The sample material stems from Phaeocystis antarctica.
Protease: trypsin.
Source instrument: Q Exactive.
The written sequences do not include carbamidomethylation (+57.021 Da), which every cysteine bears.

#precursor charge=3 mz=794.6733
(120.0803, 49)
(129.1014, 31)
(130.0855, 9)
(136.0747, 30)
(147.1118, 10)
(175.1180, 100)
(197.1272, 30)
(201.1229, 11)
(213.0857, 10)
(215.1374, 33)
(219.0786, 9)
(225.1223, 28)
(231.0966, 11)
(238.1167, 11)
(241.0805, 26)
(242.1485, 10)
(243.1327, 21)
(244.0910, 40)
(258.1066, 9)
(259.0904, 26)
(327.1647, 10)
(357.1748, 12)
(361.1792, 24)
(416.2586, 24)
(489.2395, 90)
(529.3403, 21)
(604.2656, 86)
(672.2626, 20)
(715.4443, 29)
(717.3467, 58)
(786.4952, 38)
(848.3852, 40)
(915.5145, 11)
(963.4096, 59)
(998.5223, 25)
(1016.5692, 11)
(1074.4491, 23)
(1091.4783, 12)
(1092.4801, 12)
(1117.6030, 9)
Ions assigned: 175.1180: y1, 361.1792: y3, 489.2395: y4, 604.2656: y5, 717.3467: y6, 848.3852: y7, 963.4096: y8, 1091.4783: y9, 243.1327: b2, 1074.4491: y9-NH3, 225.1223: b2-H2O, 672.2626: b6-H2O, 215.1374: a2, 213.0857: internal-TE-H2O, 231.0966: internal-TE, 241.0805: internal-EE-H2O, 242.1485: internal-LQ, 244.0910: internal-EN, 259.0904: internal-EE, 357.1748: internal-LQD, 1092.4801: y9 iso1
Shortlist: {"ELGENM[Oxidation]TEEELQDMIDQADR": 0.90}
Modifications: oxidation on M6
Backbone bonds with an ion: 9 of 19
From protein: EF-hand domain-containing protein (PANT1444_LOCUS20961, A0A7S0I581)
Protein positions: 132-151
Order not fixed by the main ion series: E1-L2, G3-L11, A18-D19